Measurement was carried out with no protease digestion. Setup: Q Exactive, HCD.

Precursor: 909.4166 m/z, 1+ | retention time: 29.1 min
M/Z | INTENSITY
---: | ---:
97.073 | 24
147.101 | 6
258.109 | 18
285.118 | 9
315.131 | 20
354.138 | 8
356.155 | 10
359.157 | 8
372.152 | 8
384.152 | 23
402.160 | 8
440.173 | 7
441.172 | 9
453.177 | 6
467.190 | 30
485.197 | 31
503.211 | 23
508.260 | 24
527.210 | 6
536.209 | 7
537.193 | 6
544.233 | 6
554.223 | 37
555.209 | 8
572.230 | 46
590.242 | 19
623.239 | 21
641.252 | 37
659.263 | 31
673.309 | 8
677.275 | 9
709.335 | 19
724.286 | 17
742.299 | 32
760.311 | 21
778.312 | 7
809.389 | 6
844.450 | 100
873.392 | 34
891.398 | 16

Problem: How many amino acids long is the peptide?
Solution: Number of residues: 10.

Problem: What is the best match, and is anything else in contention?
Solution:
- AEGGSTSSTL | confident

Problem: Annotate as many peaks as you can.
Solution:
ion	m/z
y5	508.260
y8	709.335
b3	258.109
b4	315.131
b5	402.160
b6	503.211
b7	590.242
b8	677.275
b9	778.312
b5-H2O	384.152
b6-H2O	485.197
b7-H2O	572.230
b8-H2O	659.263
b9-H2O	760.311
parent-H2O	891.398

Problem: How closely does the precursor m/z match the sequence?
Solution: By calculation the m/z is 909.4160, which means an error of +0.7 ppm.

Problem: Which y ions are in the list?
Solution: y5 and y8.

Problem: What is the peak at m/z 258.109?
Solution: Ion b3 is the peak at m/z 258.109: the first 3 residues (AEG), charge 1+.